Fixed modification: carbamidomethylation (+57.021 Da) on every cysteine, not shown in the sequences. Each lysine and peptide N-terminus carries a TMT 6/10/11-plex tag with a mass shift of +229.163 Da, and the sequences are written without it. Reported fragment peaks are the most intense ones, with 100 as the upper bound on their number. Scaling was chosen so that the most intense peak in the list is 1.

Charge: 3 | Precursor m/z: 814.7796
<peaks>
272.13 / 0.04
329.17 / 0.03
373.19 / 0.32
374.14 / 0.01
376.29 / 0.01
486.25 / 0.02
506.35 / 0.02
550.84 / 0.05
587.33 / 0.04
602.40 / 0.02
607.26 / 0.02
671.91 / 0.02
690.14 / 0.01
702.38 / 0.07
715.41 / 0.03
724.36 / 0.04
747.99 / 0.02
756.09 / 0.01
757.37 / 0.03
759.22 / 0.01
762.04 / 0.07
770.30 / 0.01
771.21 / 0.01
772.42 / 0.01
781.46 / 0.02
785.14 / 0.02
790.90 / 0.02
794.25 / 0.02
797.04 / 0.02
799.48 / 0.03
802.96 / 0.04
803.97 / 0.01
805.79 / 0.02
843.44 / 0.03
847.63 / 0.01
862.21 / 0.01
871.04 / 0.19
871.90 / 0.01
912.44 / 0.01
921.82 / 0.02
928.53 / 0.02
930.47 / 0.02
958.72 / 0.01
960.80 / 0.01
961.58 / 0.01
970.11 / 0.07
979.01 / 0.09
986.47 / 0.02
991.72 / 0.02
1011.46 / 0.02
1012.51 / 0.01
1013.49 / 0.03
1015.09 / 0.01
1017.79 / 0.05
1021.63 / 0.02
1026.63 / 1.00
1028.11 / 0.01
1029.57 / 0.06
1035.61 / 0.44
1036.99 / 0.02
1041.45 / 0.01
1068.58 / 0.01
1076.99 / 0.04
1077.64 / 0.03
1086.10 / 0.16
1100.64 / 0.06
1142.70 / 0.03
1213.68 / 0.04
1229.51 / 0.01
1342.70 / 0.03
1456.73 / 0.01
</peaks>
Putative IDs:
1. QMLLGASVALENGNIDTITPR, secure
PTMs: only the fixed ones
Theoretical neutral mass: 2441.3151 Da
Bonds covered: 10 of 20
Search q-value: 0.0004
Protein: Dedicator of cytokinesis protein 10 (DOCK10, Q96BY6)
Protein's organism: Homo sapiens
Precursor neutral mass: 2441.317 Da
Identified fragments: 272.13 y2, 373.19 y3, 374.14 y3 isotope, 587.33 y5, 702.38 y6, 715.41 b4, 843.44 b6, 871.04 b15^2, 928.53 b16^2, 970.11 b17-H2O^2, 979.01 b17^2, 986.47 y9, 1026.63 b18-H2O^2, 1029.57 b8, 1035.61 b18^2, 1076.99 b19-H2O^2, 1086.10 b19^2, 1213.68 b10, 1456.73 b12

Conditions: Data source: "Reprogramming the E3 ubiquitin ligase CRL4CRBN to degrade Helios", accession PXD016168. Organism(s): Homo sapiens. The peptides come from proteins digested with trypsin. Tandem mass spectra were obtained on Orbitrap Fusion Lumos by means of CID fragmentation. The fragment scans are low resolution (about ±0.5 m/z).